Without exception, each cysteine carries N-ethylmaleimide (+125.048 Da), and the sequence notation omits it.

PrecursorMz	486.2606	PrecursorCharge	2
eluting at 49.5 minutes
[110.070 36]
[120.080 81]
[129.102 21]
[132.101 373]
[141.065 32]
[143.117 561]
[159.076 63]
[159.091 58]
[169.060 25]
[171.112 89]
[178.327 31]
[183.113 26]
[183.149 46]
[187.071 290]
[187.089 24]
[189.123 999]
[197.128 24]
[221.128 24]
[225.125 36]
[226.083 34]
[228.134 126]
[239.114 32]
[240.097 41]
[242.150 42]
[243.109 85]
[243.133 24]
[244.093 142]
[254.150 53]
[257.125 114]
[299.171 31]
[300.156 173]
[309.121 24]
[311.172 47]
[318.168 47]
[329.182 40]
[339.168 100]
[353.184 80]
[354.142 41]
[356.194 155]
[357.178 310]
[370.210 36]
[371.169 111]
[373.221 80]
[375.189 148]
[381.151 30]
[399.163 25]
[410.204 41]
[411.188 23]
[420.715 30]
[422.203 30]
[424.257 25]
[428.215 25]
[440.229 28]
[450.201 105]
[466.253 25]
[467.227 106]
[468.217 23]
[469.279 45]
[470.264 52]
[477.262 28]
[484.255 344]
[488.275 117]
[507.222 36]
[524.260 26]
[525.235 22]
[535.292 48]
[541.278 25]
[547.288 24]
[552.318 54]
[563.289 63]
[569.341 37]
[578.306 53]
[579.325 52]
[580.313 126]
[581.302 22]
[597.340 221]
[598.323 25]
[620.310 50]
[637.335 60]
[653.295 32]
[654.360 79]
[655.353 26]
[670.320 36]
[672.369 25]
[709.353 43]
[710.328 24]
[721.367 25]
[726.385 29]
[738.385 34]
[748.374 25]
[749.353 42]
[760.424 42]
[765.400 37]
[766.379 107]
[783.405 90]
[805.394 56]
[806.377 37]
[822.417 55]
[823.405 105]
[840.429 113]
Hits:
- LNQQLGEGI, probability 0.99
Molecular formula: C41H70N12O15
Theoretical neutral mass: 970.5084 Da
Error: -1.8 ppm
Explained intensity: 66%
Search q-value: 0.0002
Precursor neutral mass: 970.507 Da
Residues whose order the peaks leave open: L1-N2
Explained peaks: y2+ 189.123, y1+ 132.101, b4+ 484.255, y4-H2O+ 357.178, GE internal 187.071, b5+ 597.340, y3-H2O+ 300.156, b3+ 356.194, y4+ 375.189, GEG internal 244.093, b2+ 228.134, b5-NH3+ 580.313, y5+ 488.275, QQ internal 257.125, b8+ 840.429, NQQ internal 371.169, b7-NH3+ 766.379, b4-NH3+ 467.227, b8-NH3+ 823.405, b3-NH3+ 339.168, b7+ 783.405, y2-H2O+ 171.112, NQ internal 243.109, b6+ 654.360, GE-CO internal 159.076, b6-NH3+ 637.335, b8-H2O+ 822.417, b5-H2O+ 579.325, y5-H2O+ 470.264, y3+ 318.168, QL internal 242.150, b7-H2O+ 765.400, a5+ 569.341, QQL internal 370.210, GEG-H2O internal 226.083, QLG internal 299.171, y7-H2O+ 726.385, precursor-H2O++ 477.262, QLGE internal 428.215, GE-H2O internal 169.060, y6-H2O+ 598.323

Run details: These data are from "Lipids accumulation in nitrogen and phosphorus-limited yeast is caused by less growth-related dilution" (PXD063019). Organisms in this study: Yarrowia lipolytica and Rhodotorula toruloides. Sample details: strain: IFO0880; material: cells; method: label-free data-dependent acquisition, Orbitrap Fusion Lumos. Digested with trypsin. MS/MS fragmentation: HCD.